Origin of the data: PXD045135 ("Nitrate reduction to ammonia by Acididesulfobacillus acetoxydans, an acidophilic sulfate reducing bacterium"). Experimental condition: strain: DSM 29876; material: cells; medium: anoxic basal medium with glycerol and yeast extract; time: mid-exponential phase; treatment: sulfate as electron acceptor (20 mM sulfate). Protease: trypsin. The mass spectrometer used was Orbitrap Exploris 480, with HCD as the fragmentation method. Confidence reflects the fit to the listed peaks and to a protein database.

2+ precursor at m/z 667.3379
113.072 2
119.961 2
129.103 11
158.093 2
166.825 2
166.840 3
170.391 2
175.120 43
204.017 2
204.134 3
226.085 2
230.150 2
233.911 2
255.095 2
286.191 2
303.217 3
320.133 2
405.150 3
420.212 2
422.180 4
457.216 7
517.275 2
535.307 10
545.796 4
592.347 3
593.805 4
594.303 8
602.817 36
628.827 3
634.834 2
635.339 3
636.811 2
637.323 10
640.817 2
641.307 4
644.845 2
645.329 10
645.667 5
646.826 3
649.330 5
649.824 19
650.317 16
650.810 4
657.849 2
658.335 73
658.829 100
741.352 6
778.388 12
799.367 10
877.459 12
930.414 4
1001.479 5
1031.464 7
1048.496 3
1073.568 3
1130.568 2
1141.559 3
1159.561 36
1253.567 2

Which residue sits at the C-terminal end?
R = arginine.

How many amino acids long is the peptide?
Number of residues: 12.

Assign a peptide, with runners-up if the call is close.
#1 ENGRVGGEMTKR (high, 99%)

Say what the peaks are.
175.120: y(1), 303.217: y(2), 535.307: y(4), 778.388: y(7), 877.459: y(8), 545.796: y(10)^2, 602.817: y(11)^2, 457.216: b(4), 799.367: b(8), 930.414: b(9), 1031.464: b(10), 1159.561: b(11), 158.093: y(1)-17, 286.191: y(2)-17, 1073.568: y(10)-17, 593.805: y(11)-18^2, 594.303: y(11)-17^2, 226.085: b(2)-18, 1141.559: b(11)-18, 658.335: precursor-18^2, 658.829: precursor-17^2, 230.150: internal TK

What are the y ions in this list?
y1, y2, y4, y7, y8, y10 and y11.